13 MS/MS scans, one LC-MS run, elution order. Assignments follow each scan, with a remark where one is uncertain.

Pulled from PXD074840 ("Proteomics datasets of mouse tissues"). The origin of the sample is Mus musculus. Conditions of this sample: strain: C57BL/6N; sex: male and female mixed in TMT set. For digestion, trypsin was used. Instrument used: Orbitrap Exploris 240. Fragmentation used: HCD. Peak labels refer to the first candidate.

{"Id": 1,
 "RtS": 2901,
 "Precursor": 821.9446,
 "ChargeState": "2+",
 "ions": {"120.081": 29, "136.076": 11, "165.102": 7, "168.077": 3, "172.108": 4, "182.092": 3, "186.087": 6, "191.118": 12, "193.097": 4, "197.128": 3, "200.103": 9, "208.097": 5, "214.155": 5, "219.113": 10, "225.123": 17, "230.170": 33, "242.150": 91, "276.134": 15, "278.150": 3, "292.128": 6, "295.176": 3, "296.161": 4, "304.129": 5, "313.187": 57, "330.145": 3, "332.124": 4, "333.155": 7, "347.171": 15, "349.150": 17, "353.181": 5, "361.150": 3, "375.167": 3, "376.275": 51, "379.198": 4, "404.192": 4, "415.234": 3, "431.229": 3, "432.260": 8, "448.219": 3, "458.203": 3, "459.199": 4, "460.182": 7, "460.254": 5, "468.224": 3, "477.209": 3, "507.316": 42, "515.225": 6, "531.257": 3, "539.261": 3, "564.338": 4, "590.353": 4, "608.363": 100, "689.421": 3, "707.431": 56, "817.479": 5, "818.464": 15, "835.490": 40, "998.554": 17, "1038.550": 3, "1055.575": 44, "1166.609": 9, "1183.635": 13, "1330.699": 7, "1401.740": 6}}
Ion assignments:
y3	608.363
b2	242.150
b3	313.187
y4	707.431
y1	376.275
y7	1055.575
y2	507.316
y5	835.490
tag ion	230.170
F immonium	120.081
b2-NH3	225.123
y6	998.554
internal QGY	349.150
y5-NH3	818.464
internal FQ	276.134
internal QAF	347.171
y8	1183.635
internal AF-CO	191.118
Y immonium	136.076
internal AF	219.113
y8-NH3	1166.609
internal QA	200.103
a4	432.260
y9	1330.699
internal FQG	333.155
internal YQ	292.128
y10	1401.740
internal QG	186.087
a2	214.155
b4	460.254
y5-H2O	817.479
b3-NH3	296.161
internal AFQG	404.192
y3-H2O	590.353
internal QA-CO	172.108
internal QGYQ	477.209
b3-H2O	295.176
y7-NH3	1038.550
internal GYQV	448.219
y4-H2O	689.421
Top candidate: LQAFQGYQVTMK[TMT6plex] (secure, 99%)
Calculated mass: 1641.8752 Da
Stretches of unproven order: L1-Q2

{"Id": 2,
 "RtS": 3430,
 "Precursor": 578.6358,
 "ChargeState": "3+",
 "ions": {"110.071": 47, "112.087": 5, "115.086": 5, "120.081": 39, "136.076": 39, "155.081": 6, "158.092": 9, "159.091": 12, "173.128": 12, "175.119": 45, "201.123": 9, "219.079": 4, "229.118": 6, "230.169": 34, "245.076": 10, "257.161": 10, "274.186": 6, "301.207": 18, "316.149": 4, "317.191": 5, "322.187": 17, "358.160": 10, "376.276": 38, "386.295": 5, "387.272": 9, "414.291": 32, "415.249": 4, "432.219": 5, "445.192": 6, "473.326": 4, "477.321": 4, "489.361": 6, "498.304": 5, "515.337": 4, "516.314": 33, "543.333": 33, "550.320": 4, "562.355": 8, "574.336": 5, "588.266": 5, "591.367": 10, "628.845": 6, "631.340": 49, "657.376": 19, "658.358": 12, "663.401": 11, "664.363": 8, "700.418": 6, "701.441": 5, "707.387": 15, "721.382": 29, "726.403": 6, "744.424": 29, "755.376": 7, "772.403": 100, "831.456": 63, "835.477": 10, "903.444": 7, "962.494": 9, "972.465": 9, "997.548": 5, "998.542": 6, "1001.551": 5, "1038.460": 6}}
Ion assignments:
b5	772.403
y7	831.456
y5	631.340
y1	175.119
tag ion	230.169
y4	516.314
b3	543.333
b2	414.291
y6	744.424
b4	657.376
b1	301.207
internal SL-CO	173.128
internal DE	245.076
internal LDE	358.160
y2-NH3	257.161
y3	387.272
y8	962.494
y1-NH3	158.092
internal SL	201.123
b7-H2O	972.465
b6	903.444
b5-NH3	755.376
internal LD	229.118
internal SLDE	445.192
y2	274.186
y4-H2O	498.304
R-NH3 immonium	112.087
a2	386.295
a3	515.337
internal MS	219.079
internal SLD	316.149
Top candidate: [TMT6plex]-ALENN[Deamidated]MSLDEIVR (probable, 85%) or [TMT6plex]-ALEN[Deamidated]NMSLDEIVR (outside chance, 10%)
Calculated mass: 1732.8868 Da
Stretches of unproven order: none

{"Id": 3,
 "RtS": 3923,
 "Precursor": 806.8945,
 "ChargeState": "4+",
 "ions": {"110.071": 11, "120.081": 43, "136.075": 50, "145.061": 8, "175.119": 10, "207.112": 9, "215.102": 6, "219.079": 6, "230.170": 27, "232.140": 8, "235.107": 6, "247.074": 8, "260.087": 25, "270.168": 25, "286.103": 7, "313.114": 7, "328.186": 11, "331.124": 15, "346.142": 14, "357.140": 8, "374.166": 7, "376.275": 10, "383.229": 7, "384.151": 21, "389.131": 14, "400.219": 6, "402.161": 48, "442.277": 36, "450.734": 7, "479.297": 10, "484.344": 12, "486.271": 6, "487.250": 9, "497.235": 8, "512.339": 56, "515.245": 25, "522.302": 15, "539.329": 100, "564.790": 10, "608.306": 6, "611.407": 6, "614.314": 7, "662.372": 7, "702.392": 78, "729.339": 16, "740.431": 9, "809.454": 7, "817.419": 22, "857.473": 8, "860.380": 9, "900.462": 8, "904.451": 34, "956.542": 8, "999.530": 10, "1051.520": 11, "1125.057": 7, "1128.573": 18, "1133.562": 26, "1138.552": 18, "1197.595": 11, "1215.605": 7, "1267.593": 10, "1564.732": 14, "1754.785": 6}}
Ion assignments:
y5	539.329
y6	702.392
internal PGK[TMT6plex]	512.339
Y immonium	136.075
b5	402.161
F immonium	120.081
y4	442.277
y8	904.451
tag ion	230.170
y18^2+	1133.562
b3	260.087
b6	515.245
y5^2+	270.168
y7	817.419
b5-H2O	384.151
y10	1138.552
b8	729.339
y5-NH3	522.302
b4	331.124
internal VDM	346.142
internal PMC[Carbamidomethyl]	389.131
y9	1051.520
internal IVD	328.186
y11	1267.593
y1	175.119
internal SF-CO	207.112
b9	860.380
a6	487.250
internal PGK[TMT6plex]PM	740.431
internal PGK[TMT6plex]PMC[Carbamidomethyl]	900.462
internal DM	247.074
y2	232.140
b6-H2O	497.235
b2	145.061
y18-NH3^2+	1125.057
b4-H2O	313.114
a5	374.166
b7	614.314
internal DM-CO	219.079
internal VD	215.102
internal SF	235.107
internal VPGK[TMT6plex]	611.407
y15	1754.785
Top candidate: SGDAAIVDMVPGK[TMT6plex]PMC[Carbamidomethyl]VESFSDYPPLGR (secure, 99%)
Calculated mass: 3223.5555 Da
Stretches of unproven order: S1-G2, P11-K13, P14-V17, P25-L26

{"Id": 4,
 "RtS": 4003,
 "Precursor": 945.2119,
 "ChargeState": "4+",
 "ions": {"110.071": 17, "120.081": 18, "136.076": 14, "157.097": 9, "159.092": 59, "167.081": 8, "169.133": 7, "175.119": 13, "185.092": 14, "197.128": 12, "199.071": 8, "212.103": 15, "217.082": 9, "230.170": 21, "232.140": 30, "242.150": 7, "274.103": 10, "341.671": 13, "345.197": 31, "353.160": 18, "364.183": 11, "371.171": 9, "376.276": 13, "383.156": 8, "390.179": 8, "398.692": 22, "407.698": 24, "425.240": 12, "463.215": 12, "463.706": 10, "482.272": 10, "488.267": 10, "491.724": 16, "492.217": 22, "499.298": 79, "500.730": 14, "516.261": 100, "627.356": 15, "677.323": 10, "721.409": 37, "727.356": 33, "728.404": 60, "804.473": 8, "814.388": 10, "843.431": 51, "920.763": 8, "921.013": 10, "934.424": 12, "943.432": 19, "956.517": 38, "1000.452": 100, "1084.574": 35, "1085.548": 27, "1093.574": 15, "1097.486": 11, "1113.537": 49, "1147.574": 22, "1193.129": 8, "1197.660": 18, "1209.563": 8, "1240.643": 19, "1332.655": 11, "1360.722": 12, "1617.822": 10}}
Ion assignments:
b3	516.261
b8	1000.452
y5	499.298
y7	728.404
W immonium	159.092
y8	843.431
b9	1113.537
y9	956.517
y10	1084.574
b5	727.356
b1	345.197
y2	232.140
a9	1085.548
y20^2+	1147.574
tag ion	230.170
b7	943.432
y11	1197.660
internal PSW-H2O	353.160
H immonium	110.071
internal NP	212.103
y6	627.356
Y immonium	136.076
internal PS	185.092
y1	175.119
y12	1360.722
internal PVLD	425.240
internal PV	197.128
y23^2+	1332.655
internal SEG	274.103
a3	488.267
internal PVLDHD	677.323
y14	1617.822
y5-NH3	482.272
b6	814.388
internal PSW	371.171
internal SE	217.082
internal VG	157.097
internal SE-H2O	199.071
internal PS-H2O	167.081
internal LQ	242.150
internal PV-CO	169.133
Top candidate: [TMT6plex]-N[Deamidated]GNPNSEGLPSWPVLDHDEQYLQLDTQPAVGR via the M+1 peak (probable, 90%)
Calculated mass: 3775.8281 Da
Stretches of unproven order: G2-N3, P4-N5, P10-W12, P13-D18, E19-Q20, P28-V30

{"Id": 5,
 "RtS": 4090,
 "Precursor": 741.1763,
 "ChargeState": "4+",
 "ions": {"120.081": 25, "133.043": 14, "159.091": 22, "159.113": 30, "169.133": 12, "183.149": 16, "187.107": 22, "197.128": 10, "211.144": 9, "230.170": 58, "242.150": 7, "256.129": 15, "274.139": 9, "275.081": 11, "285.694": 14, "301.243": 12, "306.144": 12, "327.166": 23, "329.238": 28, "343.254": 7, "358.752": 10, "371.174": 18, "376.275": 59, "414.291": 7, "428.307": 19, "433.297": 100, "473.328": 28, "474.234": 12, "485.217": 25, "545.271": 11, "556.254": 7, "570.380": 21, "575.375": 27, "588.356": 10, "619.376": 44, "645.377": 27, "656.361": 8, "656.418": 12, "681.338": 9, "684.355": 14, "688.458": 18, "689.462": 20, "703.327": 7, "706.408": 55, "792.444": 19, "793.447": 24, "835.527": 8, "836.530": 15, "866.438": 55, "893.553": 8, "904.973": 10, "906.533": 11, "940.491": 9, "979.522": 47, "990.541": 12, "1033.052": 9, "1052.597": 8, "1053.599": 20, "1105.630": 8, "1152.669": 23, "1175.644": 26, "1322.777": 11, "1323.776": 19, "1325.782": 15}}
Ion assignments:
y1	376.275
tag ion	230.170
y2	473.328
F immonium	120.081
W immonium	159.091
y3	570.380
y3^2+	285.694
b15^2+	990.541
b3	242.150
Top candidate: AAVLWELHK[TMT6plex]PFTIEDIEVAPPK[TMT6plex] (uncertain, 60%)

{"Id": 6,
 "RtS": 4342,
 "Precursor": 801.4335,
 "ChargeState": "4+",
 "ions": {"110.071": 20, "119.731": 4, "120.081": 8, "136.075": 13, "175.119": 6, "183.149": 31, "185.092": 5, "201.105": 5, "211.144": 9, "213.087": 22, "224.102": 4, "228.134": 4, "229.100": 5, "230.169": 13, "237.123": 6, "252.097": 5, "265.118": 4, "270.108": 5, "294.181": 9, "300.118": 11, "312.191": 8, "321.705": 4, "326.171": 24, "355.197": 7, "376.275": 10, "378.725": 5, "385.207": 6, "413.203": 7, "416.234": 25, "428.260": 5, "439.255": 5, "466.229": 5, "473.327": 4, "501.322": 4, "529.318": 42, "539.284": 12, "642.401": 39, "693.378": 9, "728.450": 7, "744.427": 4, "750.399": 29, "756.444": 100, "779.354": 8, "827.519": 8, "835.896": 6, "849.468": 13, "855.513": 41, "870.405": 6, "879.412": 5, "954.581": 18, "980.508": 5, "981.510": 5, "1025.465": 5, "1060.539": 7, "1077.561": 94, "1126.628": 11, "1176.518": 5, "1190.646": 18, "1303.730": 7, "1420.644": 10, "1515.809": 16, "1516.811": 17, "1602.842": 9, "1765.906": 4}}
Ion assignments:
b5	756.444
y10	1077.561
b3	529.318
b6	855.513
b4	642.401
internal PI-CO	183.149
y7	750.399
b2	416.234
internal PDI	326.171
internal PD	213.087
H immonium	110.071
y11	1190.646
b7	954.581
y14 isotope	1516.811
y14	1515.809
Y immonium	136.075
tag ion	230.169
y8	849.468
y10^2+	539.284
internal SPD	300.118
b9	1126.628
y6	693.378
internal PI	211.144
y15	1602.842
internal PIT-H2O	294.181
internal PIT	312.191
a6	827.519
a5	728.450
y10-NH3	1060.539
y12	1303.730
internal SPDI	413.203
y1	175.119
internal TY-CO	237.123
internal PM-CO	201.105
y18-H2O^2+	981.510
y9	980.508
internal PM	229.100
internal SP	185.092
internal N[Deamidated]GP	270.108
internal PDIL	439.255
a3	501.322
internal TY	265.118
internal IN	228.134
y16	1765.906
Top candidate: [TMT6plex]-ADIINVVN[Deamidated]GPITYSPDILPMVGPHQGVR (probable, 90%)
Calculated mass: 3201.7059 Da
Stretches of unproven order: A1-D2, N8-G9, P10-T12, P15-D16, P23-V27

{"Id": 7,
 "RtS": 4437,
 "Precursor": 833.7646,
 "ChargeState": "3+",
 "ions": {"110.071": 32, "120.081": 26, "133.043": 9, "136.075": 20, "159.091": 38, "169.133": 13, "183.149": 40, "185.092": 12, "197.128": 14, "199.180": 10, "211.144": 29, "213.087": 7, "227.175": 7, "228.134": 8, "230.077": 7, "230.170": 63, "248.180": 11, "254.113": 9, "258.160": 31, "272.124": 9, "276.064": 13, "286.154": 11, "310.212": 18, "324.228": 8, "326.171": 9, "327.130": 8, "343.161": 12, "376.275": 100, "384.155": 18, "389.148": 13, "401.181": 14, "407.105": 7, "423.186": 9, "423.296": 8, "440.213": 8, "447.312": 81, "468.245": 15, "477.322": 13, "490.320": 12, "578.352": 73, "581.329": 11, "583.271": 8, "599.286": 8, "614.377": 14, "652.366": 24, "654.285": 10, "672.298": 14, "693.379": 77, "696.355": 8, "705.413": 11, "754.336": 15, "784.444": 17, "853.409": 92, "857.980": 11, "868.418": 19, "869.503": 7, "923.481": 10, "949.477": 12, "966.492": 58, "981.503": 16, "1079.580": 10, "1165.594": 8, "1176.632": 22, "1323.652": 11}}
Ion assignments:
y1	376.275
y5	853.409
y2	447.312
y4	693.379
y3	578.352
tag ion	230.170
y6	966.492
internal PI-CO	183.149
W immonium	159.091
a2	258.160
internal PI	211.144
internal PVLLND	652.366
y8	1176.632
b8	868.418
internal PVL	310.212
b9	981.503
internal PSSPV	468.245
internal PV	197.128
b6	672.298
b3	401.181
internal C[Carbamidomethyl]D	276.064
internal LC[Carbamidomethyl]D	389.148
internal PV-CO	169.133
internal PS	185.092
internal LND	343.161
b2	286.154
b12	1323.652
internal PSSPVL	581.329
internal LL-CO	199.180
y7	1079.580
b6-H2O	654.285
internal DPI	326.171
internal PSS	272.124
C(cam) immonium	133.043
internal PSS-H2O	254.113
internal PILC[Carbamidomethyl]D	599.286
internal LN	228.134
internal PIL	324.228
internal LNDP	440.213
internal PVLL	423.296
internal NDP	327.130
internal ND	230.077
internal LL	227.175
internal DP	213.087
internal C[Carbamidomethyl]DM	407.105
Top candidate: WVDPSSPVLLNDPILC[Carbamidomethyl]DMAK[TMT6plex] (secure, 99%)
Calculated mass: 2498.2752 Da
Stretches of unproven order: W1-V2, P4-S6, P7-V8, L10-D12

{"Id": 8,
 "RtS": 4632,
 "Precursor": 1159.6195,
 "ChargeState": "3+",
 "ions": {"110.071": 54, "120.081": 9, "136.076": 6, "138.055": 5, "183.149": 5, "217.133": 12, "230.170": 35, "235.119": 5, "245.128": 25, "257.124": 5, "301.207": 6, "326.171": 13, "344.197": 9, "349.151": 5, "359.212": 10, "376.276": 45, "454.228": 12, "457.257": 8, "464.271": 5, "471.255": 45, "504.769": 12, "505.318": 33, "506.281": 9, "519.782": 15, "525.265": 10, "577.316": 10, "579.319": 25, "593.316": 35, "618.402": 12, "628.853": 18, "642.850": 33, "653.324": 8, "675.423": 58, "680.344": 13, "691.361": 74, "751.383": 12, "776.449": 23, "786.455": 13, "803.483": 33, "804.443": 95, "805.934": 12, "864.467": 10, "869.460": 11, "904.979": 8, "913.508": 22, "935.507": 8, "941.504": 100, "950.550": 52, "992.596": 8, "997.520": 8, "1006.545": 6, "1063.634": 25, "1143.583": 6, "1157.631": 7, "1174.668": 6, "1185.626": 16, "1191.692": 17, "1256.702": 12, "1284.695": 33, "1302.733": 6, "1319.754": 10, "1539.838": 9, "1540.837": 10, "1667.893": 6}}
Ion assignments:
b6	941.504
b5	804.443
b4	691.361
y4	675.423
H immonium	110.071
y6	950.550
y1	376.276
b6^2+	471.255
tag ion	230.170
b8^2+	593.316
b9^2+	642.850
y5	803.483
y2	505.318
b9	1284.695
internal PF	245.128
y7	1063.634
a5	776.449
a6	913.508
y8	1191.692
b8	1185.626
b7^2+	519.782
internal PLD	326.171
y5-NH3	786.455
a9	1256.702
internal PF-CO	217.133
y3	618.402
internal PLDQ	454.228
b13^2+	869.460
b3	577.316
y11 isotope	1540.837
internal PLDQA	525.265
y9	1319.754
b1	359.212
b2	506.281
F immonium	120.081
internal PFV	344.197
y11	1539.838
b14^2+	904.979
internal PLDQAQ	653.324
b16^2+	997.520
a8	1157.631
Y immonium	136.076
y8-NH3	1174.668
y9-NH3	1302.733
y12	1667.893
internal HP	235.119
internal QQ	257.124
internal QGY	349.151
Top candidate: [TMT6plex]-EFANIHPFVPLDQAQGYQQLFQGLEK[TMT6plex] via the M+1 peak (secure, 99%)
Calculated mass: 3474.8342 Da
Stretches of unproven order: P10-Q13

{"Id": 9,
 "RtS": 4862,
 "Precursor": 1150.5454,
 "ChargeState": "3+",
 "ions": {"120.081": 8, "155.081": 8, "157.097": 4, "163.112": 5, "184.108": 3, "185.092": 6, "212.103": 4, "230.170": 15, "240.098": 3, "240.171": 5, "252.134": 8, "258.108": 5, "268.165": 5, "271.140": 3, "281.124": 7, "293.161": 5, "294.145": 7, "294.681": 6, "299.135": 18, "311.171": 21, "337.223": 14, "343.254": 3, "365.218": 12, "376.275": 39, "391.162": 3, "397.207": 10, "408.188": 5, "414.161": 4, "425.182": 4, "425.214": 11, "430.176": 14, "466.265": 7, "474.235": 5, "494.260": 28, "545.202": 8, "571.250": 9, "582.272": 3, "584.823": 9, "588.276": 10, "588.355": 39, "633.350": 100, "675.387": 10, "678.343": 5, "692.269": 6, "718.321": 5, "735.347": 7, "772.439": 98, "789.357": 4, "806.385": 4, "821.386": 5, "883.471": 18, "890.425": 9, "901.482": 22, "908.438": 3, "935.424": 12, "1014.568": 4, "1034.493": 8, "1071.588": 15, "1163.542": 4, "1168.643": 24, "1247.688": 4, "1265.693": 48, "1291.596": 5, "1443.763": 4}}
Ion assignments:
y10^2+	633.350
y5	772.439
y10	1265.693
y3	588.355
y1	376.275
internal PPGIE	494.260
y9	1168.643
y6	901.482
b3	311.171
y6-H2O	883.471
internal PSN	299.135
tag ion	230.170
y8	1071.588
internal PSNM	430.176
b8	935.424
internal PPGI	365.218
b4	425.214
internal PGIE	397.207
y4	675.387
b5	588.276
y9^2+	584.823
b5-NH3	571.250
internal PG	155.081
internal PPG	252.134
F immonium	120.081
b9	1034.493
b6	735.347
internal PSN-H2O	281.124
b3-NH3	294.145
y3^2+	294.681
internal PS	185.092
b4-NH3	408.188
internal PGI	268.165
internal EQ	258.108
b3-H2O	293.161
b6-NH3	718.321
internal PVNY	474.235
b11	1291.596
b7	806.385
b7-NH3	789.357
y10-H2O	1247.688
b2	212.103
y7	1014.568
internal DPSN	414.161
internal NYF	425.182
internal PS-CO	157.097
b10	1163.542
a2	184.108
internal EQ-H2O	240.098
Top candidate: NPVNYFAEVEQMAFDPSNMPPGIEPSPDK[TMT6plex] (secure, 99%)
Calculated mass: 3448.6158 Da
Stretches of unproven order: N1-P2, M12-M19, P27-D28

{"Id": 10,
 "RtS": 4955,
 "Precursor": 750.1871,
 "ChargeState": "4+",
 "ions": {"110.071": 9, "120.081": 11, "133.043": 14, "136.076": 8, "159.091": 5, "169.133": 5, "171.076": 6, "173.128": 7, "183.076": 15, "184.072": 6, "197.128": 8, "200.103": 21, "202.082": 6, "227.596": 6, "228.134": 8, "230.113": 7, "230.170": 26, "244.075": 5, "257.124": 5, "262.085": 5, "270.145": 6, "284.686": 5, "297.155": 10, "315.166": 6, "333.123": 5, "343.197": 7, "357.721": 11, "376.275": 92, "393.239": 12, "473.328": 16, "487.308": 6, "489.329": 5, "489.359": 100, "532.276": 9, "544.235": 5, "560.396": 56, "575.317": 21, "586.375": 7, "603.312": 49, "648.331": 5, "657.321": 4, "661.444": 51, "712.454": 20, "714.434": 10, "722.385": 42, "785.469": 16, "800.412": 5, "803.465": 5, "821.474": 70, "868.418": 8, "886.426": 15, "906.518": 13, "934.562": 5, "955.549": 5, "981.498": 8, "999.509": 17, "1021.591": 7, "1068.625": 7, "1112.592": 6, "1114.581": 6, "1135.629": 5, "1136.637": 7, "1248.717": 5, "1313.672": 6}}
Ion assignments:
y1	376.275
tag ion	230.170
y2	473.328
b6	785.469
y11^2+	906.518
F immonium	120.081
b5	714.434
Y immonium	136.076
b9-H2O	1068.625
b4	586.375
b3	487.308
W immonium	159.091
Top candidate: [TMT6plex]-GVTVQALSTVPVMFSYWAK[TMT6plex]PK[TMT6plex] via the M+1 peak (probable, 90%)
Calculated mass: 2995.7178 Da
Stretches of unproven order: G1-T3, L7-V10, P11-K19

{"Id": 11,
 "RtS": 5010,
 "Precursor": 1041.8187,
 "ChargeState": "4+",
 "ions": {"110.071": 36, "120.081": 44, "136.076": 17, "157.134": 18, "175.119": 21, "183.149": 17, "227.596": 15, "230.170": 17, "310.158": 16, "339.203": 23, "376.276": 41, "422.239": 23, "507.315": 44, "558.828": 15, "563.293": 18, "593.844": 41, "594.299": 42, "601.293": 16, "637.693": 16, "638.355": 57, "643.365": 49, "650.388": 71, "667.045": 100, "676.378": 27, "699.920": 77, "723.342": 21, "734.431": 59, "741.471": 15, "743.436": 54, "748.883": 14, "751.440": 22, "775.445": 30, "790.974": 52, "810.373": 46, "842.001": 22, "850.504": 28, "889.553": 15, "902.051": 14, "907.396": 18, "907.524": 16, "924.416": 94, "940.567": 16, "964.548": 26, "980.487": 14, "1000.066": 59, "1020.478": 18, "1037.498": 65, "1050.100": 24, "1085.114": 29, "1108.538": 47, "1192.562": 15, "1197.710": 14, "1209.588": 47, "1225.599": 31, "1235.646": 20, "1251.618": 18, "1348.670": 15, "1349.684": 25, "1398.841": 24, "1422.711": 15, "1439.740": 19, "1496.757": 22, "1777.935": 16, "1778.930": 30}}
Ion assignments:
b9^2+	699.920
b8^2+	650.388
b10-H2O^2+	734.431
b15^2+	1000.066
y3	638.355
b10^2+	743.436
b11-H2O^2+	790.974
y2	507.315
F immonium	120.081
y1	376.276
b7^2+	593.844
y8	1225.599
y13 isotope	1778.930
b17^2+	1085.114
b12^2+	850.504
b14^2+	964.548
b9	1398.841
internal PLQ	339.203
y4	751.440
y10	1439.740
tag ion	230.170
y13	1777.935
b13^2+	907.524
y10-NH3	1422.711
b4	889.553
Top candidate: [TMT6plex]-K[TMT6plex]SSQPEALVSLTNNAVAFAPLQTLTDEEIMMK[TMT6plex] (secure, 99%)
Calculated mass: 4163.2467 Da
Stretches of unproven order: K1-Q4, P5-A7, L11-T12, V16-A17, F18-A19, P20-Q22, T23-L24, T25-E28

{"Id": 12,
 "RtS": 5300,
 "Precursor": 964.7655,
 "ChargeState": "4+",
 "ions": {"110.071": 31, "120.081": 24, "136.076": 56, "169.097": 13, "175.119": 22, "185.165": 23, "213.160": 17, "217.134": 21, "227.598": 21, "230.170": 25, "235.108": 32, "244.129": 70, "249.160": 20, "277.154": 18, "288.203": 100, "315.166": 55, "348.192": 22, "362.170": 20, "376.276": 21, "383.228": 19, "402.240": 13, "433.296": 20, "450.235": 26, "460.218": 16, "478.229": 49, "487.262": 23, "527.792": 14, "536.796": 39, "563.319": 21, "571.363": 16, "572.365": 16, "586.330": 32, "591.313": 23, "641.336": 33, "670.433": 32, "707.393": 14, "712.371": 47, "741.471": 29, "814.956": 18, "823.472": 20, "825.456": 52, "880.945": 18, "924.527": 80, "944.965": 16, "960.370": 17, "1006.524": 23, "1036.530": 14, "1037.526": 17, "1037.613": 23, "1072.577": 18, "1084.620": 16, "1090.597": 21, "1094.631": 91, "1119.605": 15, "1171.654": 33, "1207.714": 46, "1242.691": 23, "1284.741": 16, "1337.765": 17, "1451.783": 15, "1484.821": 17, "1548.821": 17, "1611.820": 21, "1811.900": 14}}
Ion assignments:
y2	288.203
y10	1094.631
y8	924.527
b3	244.129
Y immonium	136.076
b4	315.166
y7	825.456
b5	478.229
y6	712.371
y11	1207.714
y5	641.336
internal AY	235.108
H immonium	110.071
a5	450.235
tag ion	230.170
y9	1037.613
internal IV-CO	185.165
b6	591.313
y1	175.119
internal AYI	348.192
a6	563.319
y14	1611.820
internal YI-CO	249.160
internal YI	277.154
internal IV	213.160
b5-H2O	460.218
y13	1451.783
y16	1811.900
internal AP	169.097
Top candidate: SGVAYIVAPSGSTADK[TMT6plex]VVIEAC[Carbamidomethyl]DELGIVLAHTDLR (probable, 90%)
Calculated mass: 3855.0291 Da
Stretches of unproven order: S1-V3, V7-I19, E20-A21, D23-E24, H31-D33

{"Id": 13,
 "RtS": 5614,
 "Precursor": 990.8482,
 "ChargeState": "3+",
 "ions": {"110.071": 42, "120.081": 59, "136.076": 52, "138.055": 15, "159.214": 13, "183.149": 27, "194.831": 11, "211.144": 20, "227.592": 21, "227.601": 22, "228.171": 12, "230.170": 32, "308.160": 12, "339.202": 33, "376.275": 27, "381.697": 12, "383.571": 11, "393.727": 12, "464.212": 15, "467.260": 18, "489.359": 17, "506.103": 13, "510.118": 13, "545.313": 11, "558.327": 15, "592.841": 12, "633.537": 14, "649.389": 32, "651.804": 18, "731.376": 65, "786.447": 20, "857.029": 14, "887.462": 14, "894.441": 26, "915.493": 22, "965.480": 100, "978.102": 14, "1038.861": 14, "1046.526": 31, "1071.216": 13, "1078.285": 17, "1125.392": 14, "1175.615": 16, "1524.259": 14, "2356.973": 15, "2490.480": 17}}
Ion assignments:
b7	965.480
b5	731.376
F immonium	120.081
Y immonium	136.076
H immonium	110.071
internal PLQ	339.202
y3	649.389
tag ion	230.170
y6	1046.526
y1	376.275
internal PL-CO	183.149
b6	894.441
y5	915.493
internal PL	211.144
y4	786.447
internal PLQQ	467.260
y2	489.359
b9	1175.615
y4^2+	393.727
b3	545.313
Top candidate: [TMT6plex]-SLDADYAPLQQFFVVMEHC[Carbamidomethyl]LK[TMT6plex] via the M+1 peak (secure, 99%)
Calculated mass: 2968.5233 Da
Stretches of unproven order: S1-D3, A4-D5, P8-L9, Q10-V15